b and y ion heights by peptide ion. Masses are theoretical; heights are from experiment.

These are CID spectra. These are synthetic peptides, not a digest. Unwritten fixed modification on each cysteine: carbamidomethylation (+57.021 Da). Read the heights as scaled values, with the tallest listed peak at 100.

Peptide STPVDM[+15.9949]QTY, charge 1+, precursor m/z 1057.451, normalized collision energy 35
385.208 (1) b4,
411.187 (1) y3,
500.235 (1) b5,
558.223 (4) y4,
647.271 (2) b6,
673.250 (3) y5,
772.318 (1) y6,
775.329 (5) b7,
869.371 (100) y7,
876.377 (9) b8,
970.419 (1) y8

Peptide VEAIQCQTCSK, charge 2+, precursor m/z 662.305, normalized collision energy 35
229.118 (23) b2,
234.145 (5) y2,
300.155 (36) b3,
394.175 (16) y3,
413.239 (20) b4,
456.189 (10) y7 2+,
495.223 (24) y4,
512.731 (7) y8 2+,
541.298 (15) b5,
548.250 (39) y9 2+,
612.771 (7) y10 2+,
623.282 (15) y5,
701.329 (5) b6,
783.312 (65) y6,
829.387 (9) b7,
911.371 (100) y7,
930.435 (8) b8,
1024.455 (26) y8,
1090.466 (7) b9,
1095.492 (41) y9,
1177.498 (5) b10,
1224.535 (1) y10

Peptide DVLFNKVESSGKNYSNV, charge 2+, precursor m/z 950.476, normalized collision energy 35
319.161 (4) y3,
328.187 (19) b3,
473.256 (1) b8 2+,
475.255 (13) b4,
478.228 (1) y9 2+,
482.225 (7) y4,
542.749 (2) y10 2+,
560.288 (2) b10 2+,
589.298 (14) b5,
592.283 (3) y11 2+,
596.267 (9) y5,
652.846 (4) b12 2+,
656.331 (6) y12 2+,
709.867 (16) b13 2+,
713.352 (16) y13 2+,
717.393 (20) b6,
724.362 (24) y6,
781.384 (45) y7,
786.886 (30) y14 2+,
791.399 (29) b14 2+,
816.461 (95) b7,
834.915 (36) b15 2+,
843.428 (71) y15 2+,
868.416 (42) y8,
891.936 (94) b16 2+,
892.963 (100) y16 2+,
945.504 (1) b8,
955.448 (31) y9,
1032.536 (22) b9,
1084.491 (89) y10,
1119.568 (17) b10,
1176.589 (11) b11,
1183.559 (77) y11,
1304.684 (46) b12,
1311.654 (29) y12,
1418.727 (10) b13,
1425.697 (32) y13,
1572.765 (14) y14,
1581.791 (8) b14,
1668.823 (6) b15,
1685.849 (2) y15

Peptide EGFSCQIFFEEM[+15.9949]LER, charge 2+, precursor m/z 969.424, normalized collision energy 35
304.162 (3) y2,
334.140 (1) b3,
417.246 (6) y3,
421.172 (1) b4,
564.281 (10) y4,
581.202 (1) b5,
679.326 (1) y10 2+,
693.324 (27) y5,
709.261 (4) b6,
759.342 (6) y11 2+,
802.858 (4) y12 2+,
822.345 (55) b7,
822.366 (55) y6,
876.392 (10) y13 2+,
969.413 (1) b8,
969.435 (1) y7,
1116.482 (100) b9,
1116.503 (100) y8,
1229.587 (24) y9,
1245.525 (6) b10,
1357.646 (14) y10,
1374.567 (3) b11,
1517.676 (3) y11,
1521.603 (2) b12,
1604.708 (3) y12,
1634.687 (2) b13,
1763.729 (3) b14

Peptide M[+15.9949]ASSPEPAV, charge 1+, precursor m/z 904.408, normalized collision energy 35
286.176 (30) y3,
306.112 (1) b3,
393.144 (12) b4,
415.219 (2) y4,
490.197 (2) b5,
512.271 (100) y5,
599.304 (34) y6,
619.239 (85) b6,
686.336 (17) y7,
716.292 (2) b7,
757.373 (2) y8,
787.329 (48) b8

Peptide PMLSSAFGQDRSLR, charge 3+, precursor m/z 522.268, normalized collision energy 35
175.119 (1) y1,
188.121 (1) y3 2+,
229.101 (10) b2,
266.172 (1) y4 2+,
288.203 (1) y2,
323.685 (1) y5 2+,
342.185 (3) b3,
375.235 (1) y3,
387.714 (1) y6 2+,
416.225 (1) y7 2+,
429.217 (1) b4,
489.759 (3) y8 2+,
516.249 (6) b5,
525.278 (1) y9 2+,
531.336 (1) y4,
568.794 (9) y10 2+,
587.286 (1) b6,
595.785 (1) b11 2+,
612.310 (35) y11 2+,
639.301 (1) b12 2+,
646.363 (1) y5,
668.852 (100) y12 2+,
734.354 (27) b7,
734.372 (27) y13 2+,
774.422 (1) y6,
791.376 (1) b8,
831.443 (1) y7,
919.434 (1) b9,
978.512 (1) y8,
1034.461 (1) b10,
1049.549 (1) y9,
1223.613 (1) y11

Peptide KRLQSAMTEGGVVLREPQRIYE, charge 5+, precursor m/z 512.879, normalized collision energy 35
148.060 (1) y1,
176.120 (1) b4 3+,
205.131 (1) b5 3+,
228.810 (1) b6 3+,
272.490 (1) b7 3+,
285.203 (1) b2,
306.173 (1) b8 3+,
307.193 (1) b5 2+,
311.124 (1) y2,
342.711 (1) b6 2+,
349.187 (1) b9 3+,
364.193 (1) y8 3+,
368.194 (3) b10 3+,
387.201 (6) b11 3+,
398.287 (1) b3,
401.888 (3) y9 3+,
403.214 (1) y6 2+,
408.231 (2) b7 2+,
420.224 (14) b12 3+,
424.208 (1) y3,
434.910 (48) y10 3+,
453.247 (9) b13 3+,
458.755 (4) b8 2+,
467.933 (12) y11 3+,
486.940 (5) y12 3+,
505.947 (5) y13 3+,
523.277 (10) b9 2+,
526.346 (1) b4,
542.975 (1) b15 3+,
545.786 (6) y8 2+,
551.787 (7) b10 2+,
580.298 (42) b11 2+,
580.309 (42) y4,
585.989 (2) b16 3+,
602.328 (28) y9 2+,
613.378 (1) b5,
618.340 (1) b17 3+,
626.324 (2) y16 3+,
629.832 (59) b12 2+,
651.862 (100) y10 2+,
679.014 (3) y18 3+,
679.366 (3) b13 2+,
684.415 (1) b6,
701.396 (5) y11 2+,
708.367 (1) y5,
713.060 (2) b19 3+,
721.700 (1) y19 3+,
729.907 (3) y12 2+,
735.909 (1) b14 2+,
750.755 (1) b20 3+,
758.418 (5) y13 2+,
759.395 (1) y20 3+,
805.109 (1) b21 3+,
805.420 (1) y6,
811.429 (1) y21 3+,
815.456 (1) b7,
873.463 (1) y15 2+,
878.480 (1) b16 2+,
916.503 (1) b8,
934.463 (1) y7,
974.501 (1) y17 2+,
1069.087 (1) b19 2+,
1102.567 (1) b10,
1159.589 (1) b11,
1258.657 (1) b12

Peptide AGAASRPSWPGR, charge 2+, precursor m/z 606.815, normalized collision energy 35
175.119 (5) y1,
200.103 (5) b3,
232.140 (2) y2,
271.140 (5) b4,
306.167 (1) b7 2+,
329.193 (21) y3,
350.182 (3) y6 2+,
358.172 (5) b5,
428.233 (5) y7 2+,
442.722 (2) b9 2+,
491.249 (2) b10 2+,
507.267 (11) y9 2+,
514.273 (33) b6,
515.273 (15) y4,
519.759 (7) b11 2+,
571.297 (7) y11 2+,
602.305 (2) y5,
611.326 (1) b7,
698.358 (9) b8,
699.357 (100) y6,
855.458 (5) y7,
884.437 (46) b9,
942.490 (1) y8,
981.490 (1) b10,
1013.528 (1) y9,
1038.512 (26) b11,
1084.565 (4) y10,
1141.586 (1) y11

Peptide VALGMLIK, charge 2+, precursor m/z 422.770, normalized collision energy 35
147.113 (8) y1,
171.113 (27) b2,
260.197 (4) y2,
281.175 (1) y5 2+,
284.197 (6) b3,
337.717 (8) y6 2+,
341.218 (3) b4,
373.236 (5) y7 2+,
373.281 (5) y3,
472.259 (5) b5,
504.321 (7) y4,
561.343 (25) y5,
585.343 (16) b6,
674.427 (100) y6,
698.427 (8) b7,
745.464 (13) y7

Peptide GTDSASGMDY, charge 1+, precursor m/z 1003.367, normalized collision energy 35
297.108 (3) y2,
361.135 (4) b4,
428.149 (4) y3,
432.173 (9) b5,
485.170 (3) y4,
519.205 (14) b6,
572.202 (42) y5,
576.226 (7) b7,
643.239 (16) y6,
707.266 (63) b8,
730.271 (12) y7,
822.293 (100) b9,
845.298 (8) y8,
946.346 (1) y9

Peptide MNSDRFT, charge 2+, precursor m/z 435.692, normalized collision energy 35
246.091 (35) b2,
267.134 (5) y2,
302.629 (1) b5 2+,
313.151 (2) y5 2+,
333.123 (6) b3,
370.172 (5) y6 2+,
376.163 (8) b6 2+,
423.235 (6) y3,
448.150 (2) b4,
538.262 (14) y4,
604.251 (5) b5,
625.294 (100) y5,
739.337 (42) y6,
751.319 (8) b6